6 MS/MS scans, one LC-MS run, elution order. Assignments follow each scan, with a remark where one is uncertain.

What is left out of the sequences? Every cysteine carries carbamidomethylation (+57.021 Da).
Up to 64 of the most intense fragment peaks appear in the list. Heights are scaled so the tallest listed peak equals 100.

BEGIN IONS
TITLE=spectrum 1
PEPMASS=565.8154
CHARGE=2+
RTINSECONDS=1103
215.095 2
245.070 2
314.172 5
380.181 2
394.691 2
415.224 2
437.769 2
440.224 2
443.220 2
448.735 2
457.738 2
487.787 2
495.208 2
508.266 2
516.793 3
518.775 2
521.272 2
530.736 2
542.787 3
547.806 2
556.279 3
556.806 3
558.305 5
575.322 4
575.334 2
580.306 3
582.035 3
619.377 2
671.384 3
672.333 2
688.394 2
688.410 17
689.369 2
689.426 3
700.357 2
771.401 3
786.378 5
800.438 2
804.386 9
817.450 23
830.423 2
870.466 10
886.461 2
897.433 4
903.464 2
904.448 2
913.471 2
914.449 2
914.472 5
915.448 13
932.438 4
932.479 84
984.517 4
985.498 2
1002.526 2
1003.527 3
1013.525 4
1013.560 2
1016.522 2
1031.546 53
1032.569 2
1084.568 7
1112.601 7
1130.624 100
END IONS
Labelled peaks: y(5) = 575.32 | y(6) = 688.41 | y(7) = 817.45 | y(8) = 932.48 | y(9) = 1031.55 | b(3) = 314.17 | b(4) = 443.22 | b(8) = 870.47 | b(9) = 984.52 | y(5)-NH3 = 558.31 | y(6)-NH3 = 671.38 | y(8)-H2O = 914.47 | y(8)-NH3 = 915.45 | y(8)-H2O++ = 457.74 | y(9)-H2O = 1013.53 | p-H2O++ = 556.81
Proposed peptide: VVN[+0.9840]Q[+0.9840]IRGTNK - 99%
Theoretical neutral mass: 1129.6091 Da; Backbone bonds with an ion: 7 of 9

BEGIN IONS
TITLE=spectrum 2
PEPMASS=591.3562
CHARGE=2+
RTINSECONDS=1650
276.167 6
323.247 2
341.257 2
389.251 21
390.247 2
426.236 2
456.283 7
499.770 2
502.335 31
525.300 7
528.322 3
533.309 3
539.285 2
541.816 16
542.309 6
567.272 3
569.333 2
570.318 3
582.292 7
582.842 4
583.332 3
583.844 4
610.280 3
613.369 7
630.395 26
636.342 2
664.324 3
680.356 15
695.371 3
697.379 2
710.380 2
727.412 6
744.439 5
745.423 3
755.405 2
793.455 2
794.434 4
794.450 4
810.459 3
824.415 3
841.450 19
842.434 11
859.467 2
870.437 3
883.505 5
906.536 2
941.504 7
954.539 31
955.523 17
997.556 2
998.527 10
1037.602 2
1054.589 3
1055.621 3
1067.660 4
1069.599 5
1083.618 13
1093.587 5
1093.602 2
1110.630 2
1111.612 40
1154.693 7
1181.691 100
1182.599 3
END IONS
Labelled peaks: y(2) = 276.17 | y(3) = 389.25 | y(4) = 502.34 | y(5) = 630.40 | y(6) = 744.44 | y(7) = 841.45 | y(8) = 954.54 | y(9)++ = 541.82 | b(3) = 341.26 | b(7) = 793.46 | b(8) = 906.54 | y(5)-NH3 = 613.37 | y(6)-NH3 = 727.41 | y(7)-NH3 = 824.42 | y(9)-NH3++ = 533.31 | b(3)-H2O = 323.25 | p-NH3++ = 582.84 | internal QIIT = 456.28
Proposed peptide: VKID[-18.0106]NQIITR - 90%
Theoretical neutral mass: 1180.6928 Da; Backbone bonds with an ion: 8 of 9

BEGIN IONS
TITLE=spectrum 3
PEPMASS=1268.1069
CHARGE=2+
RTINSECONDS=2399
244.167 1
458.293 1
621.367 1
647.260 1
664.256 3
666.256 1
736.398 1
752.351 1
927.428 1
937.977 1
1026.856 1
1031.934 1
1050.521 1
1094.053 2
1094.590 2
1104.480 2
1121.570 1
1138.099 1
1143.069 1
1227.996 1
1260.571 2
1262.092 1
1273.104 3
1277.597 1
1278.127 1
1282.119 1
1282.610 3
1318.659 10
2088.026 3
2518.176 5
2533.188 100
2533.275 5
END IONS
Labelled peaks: y(2) = 244.17 | y(4) = 458.29 | y(5) = 621.37 | y(6) = 736.40 | y(13) = 1318.66 | y(21) = 2088.03 | y(22)++ = 1094.05 | b(6) = 664.26 | b(11) = 1104.48
Proposed peptide: TCSVN[+0.9840]TPTGNAIPTANAGADYTIPK - 85%; alternatively something else - 15%
Theoretical neutral mass: 2534.1959 Da; Backbone bonds with an ion: 9 of 24

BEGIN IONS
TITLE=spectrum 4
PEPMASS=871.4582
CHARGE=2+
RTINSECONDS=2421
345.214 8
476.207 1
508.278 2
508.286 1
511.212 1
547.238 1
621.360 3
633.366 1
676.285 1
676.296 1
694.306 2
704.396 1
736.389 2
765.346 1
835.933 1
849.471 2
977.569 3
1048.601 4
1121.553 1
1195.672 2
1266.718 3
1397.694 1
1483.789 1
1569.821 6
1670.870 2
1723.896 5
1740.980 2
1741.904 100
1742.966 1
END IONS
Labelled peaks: y(3) = 345.21 | y(4) = 508.28 | y(5) = 621.36 | y(6) = 736.39 | y(7) = 849.47 | y(8) = 977.57 | y(9) = 1048.60 | y(10) = 1195.67 | y(11) = 1266.72 | y(14) = 1569.82 | y(15) = 1670.87 | y(15)++ = 835.93 | b(5) = 476.21 | b(6) = 547.24 | b(7) = 694.31 | b(8) = 765.35 | b(11) = 1121.55 | b(13) = 1397.69 | b(7)-H2O = 676.30 | p = 1741.90
Proposed peptide: ATSTN[+0.9840]AFAKLDIYPTK - 95%
Theoretical neutral mass: 1740.8934 Da; Backbone bonds with an ion: 11 of 15

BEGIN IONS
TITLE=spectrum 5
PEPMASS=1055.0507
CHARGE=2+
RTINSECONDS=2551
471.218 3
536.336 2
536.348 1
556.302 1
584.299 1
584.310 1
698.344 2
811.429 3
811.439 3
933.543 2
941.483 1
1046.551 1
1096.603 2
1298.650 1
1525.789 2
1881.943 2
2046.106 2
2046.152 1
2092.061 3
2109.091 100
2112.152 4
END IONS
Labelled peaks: y(4) = 536.35 | y(8) = 933.54 | y(9) = 1096.60 | y(11) = 1298.65 | y(13) = 1525.79 | y(16) = 1881.94 | y(16)++ = 941.48 | b(4) = 471.22 | b(5) = 584.30 | b(6) = 698.34 | b(7) = 811.43 | p = 2109.09
Proposed peptide: NINEINISDYPKGN[+0.9840]YILK - 85%; alternatively something else - 15%
Theoretical neutral mass: 2108.0790 Da; Backbone bonds with an ion: 8 of 17

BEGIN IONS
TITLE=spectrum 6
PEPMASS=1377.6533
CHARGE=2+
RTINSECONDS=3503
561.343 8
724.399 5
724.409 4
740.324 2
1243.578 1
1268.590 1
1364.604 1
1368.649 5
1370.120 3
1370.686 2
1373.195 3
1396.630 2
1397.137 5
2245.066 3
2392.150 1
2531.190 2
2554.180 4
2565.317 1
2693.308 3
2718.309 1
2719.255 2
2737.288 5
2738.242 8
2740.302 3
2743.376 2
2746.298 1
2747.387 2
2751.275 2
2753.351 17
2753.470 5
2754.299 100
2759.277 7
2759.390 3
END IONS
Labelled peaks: y(5) = 561.34 | y(6) = 724.40 | y(22) = 2554.18 | b(6) = 740.32 | b(12) = 1268.59 | p-H2O++ = 1368.65 | p = 2754.30
Proposed peptide: LSYFNN[+0.9840]GSGVEVLEENNYYPFGLK - 50%; alternatively LSYFN[+0.9840]NGSGVEVLEENNYYPFGLK - 5%; alternatively something else - 45%
These differ only in where the modification sits.

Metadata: Sample: Chryseobacterium nematophagum. The sample: material: culture supernatant (secreted proteins); genotype: wild type; time: overnight culture; extract: TCA precipitation. Proteolytic enzyme: trypsin. The measurements were made on timsTOF HT.